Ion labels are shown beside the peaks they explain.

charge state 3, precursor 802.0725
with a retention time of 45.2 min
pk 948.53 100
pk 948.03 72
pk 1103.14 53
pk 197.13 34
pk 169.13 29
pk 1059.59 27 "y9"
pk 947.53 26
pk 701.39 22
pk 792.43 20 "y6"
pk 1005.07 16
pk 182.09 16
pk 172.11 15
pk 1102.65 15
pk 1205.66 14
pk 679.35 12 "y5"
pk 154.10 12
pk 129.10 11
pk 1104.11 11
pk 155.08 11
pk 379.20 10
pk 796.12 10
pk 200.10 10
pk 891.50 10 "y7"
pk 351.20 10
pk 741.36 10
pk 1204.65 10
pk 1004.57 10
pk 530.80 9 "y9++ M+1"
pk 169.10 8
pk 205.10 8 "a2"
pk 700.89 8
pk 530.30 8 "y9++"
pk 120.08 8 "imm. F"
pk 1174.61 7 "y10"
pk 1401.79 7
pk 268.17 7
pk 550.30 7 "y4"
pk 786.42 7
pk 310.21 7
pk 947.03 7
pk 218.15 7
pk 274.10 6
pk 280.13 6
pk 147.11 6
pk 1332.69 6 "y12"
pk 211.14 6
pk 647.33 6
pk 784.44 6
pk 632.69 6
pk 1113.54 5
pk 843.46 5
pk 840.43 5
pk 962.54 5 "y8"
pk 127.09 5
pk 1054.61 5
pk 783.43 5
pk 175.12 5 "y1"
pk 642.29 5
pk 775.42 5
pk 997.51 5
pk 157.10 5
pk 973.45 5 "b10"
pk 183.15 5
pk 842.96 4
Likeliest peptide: TMPLGEGGMVVSADPAVLEFVER
Match probability: 90%
Other possibilities: n/a
PTMs: none
Precursor mass error: +5.9 ppm
Matched intensity: 17%
Cleavages seen: 10 of 22
Protein match: Aminotransferase, DegT/DnrJ/EryC1/StrS family (DVU_3005, Q726V1)
Protein positions: 180-202
Organism: Nitratidesulfovibrio vulgaris
Order not shown by the fragments: T1-V10, S12-A13, F20-E22

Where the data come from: The study covers Nitratidesulfovibrio vulgaris str. Hildenborough and Methanococcus maripaludis S2. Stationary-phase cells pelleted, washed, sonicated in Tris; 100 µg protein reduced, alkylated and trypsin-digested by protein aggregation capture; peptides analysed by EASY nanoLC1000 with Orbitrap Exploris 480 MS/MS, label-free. Sample details: material: whole cells; medium: CCMA medium, anaerobic, 37 °C; time: stationary phase. For digestion, trypsin was used. The mass spectrometer used was Orbitrap Exploris 480, with HCD as the fragmentation method.